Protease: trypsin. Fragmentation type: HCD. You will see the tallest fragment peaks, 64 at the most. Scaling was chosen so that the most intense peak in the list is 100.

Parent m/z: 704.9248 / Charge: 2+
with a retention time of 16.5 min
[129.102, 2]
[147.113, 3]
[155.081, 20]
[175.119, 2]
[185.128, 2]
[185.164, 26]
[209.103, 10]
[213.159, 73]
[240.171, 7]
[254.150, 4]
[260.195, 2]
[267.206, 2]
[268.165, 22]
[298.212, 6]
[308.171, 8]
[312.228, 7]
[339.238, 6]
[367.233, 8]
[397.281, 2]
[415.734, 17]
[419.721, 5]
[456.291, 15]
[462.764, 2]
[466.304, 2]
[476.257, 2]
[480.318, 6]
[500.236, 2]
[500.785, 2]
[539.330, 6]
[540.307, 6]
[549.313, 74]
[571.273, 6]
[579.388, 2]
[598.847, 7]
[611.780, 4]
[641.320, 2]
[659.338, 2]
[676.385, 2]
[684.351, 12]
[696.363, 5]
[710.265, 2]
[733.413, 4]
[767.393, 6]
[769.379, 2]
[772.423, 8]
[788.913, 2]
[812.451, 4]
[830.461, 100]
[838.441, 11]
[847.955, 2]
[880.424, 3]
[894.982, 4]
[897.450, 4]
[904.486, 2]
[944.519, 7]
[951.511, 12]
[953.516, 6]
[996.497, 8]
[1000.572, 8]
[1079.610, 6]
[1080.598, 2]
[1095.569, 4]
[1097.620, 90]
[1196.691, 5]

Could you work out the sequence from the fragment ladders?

The precursor at m/z 704.9248, charge 2+, has a neutral mass of 1407.835 Da.

The y ions, taken from the C-terminus, build up from water plus a proton (19.018):
y1 147.113: +128.095 = K
y2 260.195: +113.082 = L/I
y? 539.330: +279.135 = an unresolved gap
y? 676.385: +137.055 = H
y? 733.413: +57.028 = G
y? 830.461: +97.048 = P
y? 1000.572: +170.111 = a gap that fits A + V, or G + L/I (order open)
y? 1097.620: +97.048 = P
y? 1196.691: +99.071 = V
Last y ion to whole peptide (MH+): 212.15 = a gap that fits L/I + V (order open)

For the b series, read from the N-terminus and start from a proton (1.007):
b2 213.159: +212.152 = a gap that fits L/I + V (order open)
b3 312.228: +99.069 = V
b5 466.304: +154.076 = a gap that fits G + P (order open)
b6 579.388: +113.084 = L/I

The complement of y 1000.572 lies 57.03 from b 466.304: G

From these steps alone: (212.152 Da)VPGLPGH(279.135 Da)LK. Mass does not tell L from I, so L stands for either.

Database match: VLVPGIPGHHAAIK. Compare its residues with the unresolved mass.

VL accounts for the 212.152 gap (calc. 212.152).
HAA accounts for the 279.135 gap (calc. 279.133).
Peptide mass: 1407.835 Da (calculated).

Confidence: firm
Annotated peaks: 129.102 y1-H2O; 147.113 y1; 155.081 PG internal; 185.128 AI internal; 185.164 a2; 209.103 HA internal; 213.159 b2; 254.150 VPG internal; 260.195 y2; 268.165 PGI internal; 312.228 b3; 367.233 LVPG internal; 415.734 y8 2+; 466.304 b5; 500.236 PGHHA internal; 500.785 y10 2+; 539.330 y5; 549.313 y11 2+; 571.273 PGHHAA internal; 579.388 b6; 598.847 y12 2+; 676.385 y6; 733.413 y7; 830.461 y8; 1000.572 y10; 1080.598 y11-NH3; 1097.620 y11; 1196.691 y12